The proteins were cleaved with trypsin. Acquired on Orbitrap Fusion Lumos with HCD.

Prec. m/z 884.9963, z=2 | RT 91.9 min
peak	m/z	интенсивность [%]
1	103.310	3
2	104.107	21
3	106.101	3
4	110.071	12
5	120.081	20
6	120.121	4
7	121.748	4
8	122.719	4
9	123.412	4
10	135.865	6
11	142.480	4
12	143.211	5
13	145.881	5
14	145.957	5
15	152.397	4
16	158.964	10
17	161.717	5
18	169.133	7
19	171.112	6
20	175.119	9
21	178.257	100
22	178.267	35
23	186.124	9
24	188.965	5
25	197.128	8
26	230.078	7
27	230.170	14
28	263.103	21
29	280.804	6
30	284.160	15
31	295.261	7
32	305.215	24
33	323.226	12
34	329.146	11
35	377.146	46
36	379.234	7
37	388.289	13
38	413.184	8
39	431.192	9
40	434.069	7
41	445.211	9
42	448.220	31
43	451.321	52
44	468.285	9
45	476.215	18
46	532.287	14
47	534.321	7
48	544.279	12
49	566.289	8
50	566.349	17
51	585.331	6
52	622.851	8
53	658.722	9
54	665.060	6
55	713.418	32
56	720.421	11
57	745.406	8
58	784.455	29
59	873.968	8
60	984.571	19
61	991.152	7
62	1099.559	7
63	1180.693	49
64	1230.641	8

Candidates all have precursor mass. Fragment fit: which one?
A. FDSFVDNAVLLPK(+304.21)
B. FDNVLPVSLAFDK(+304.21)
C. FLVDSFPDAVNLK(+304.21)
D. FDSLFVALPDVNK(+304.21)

Choice B (FDNVLPVSLAFDK(+304.21)). b and y ions matched in the spectrum: 2 for A, 9 for B, 1 for C and 2 for D.

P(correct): 0.99
Matched peaks:
y(1): 451.321
y(2): 566.349
y(3): 713.418
y(4): 784.455
y(6): 984.571
y(8): 1180.693
b(2): 263.103
b(3): 377.146
b(4): 476.215
a(4): 448.220
internal-PVS: 284.160
internal-DNV: 329.146
internal-PVSLA: 468.285
imm. F: 120.081
intact tag: 305.215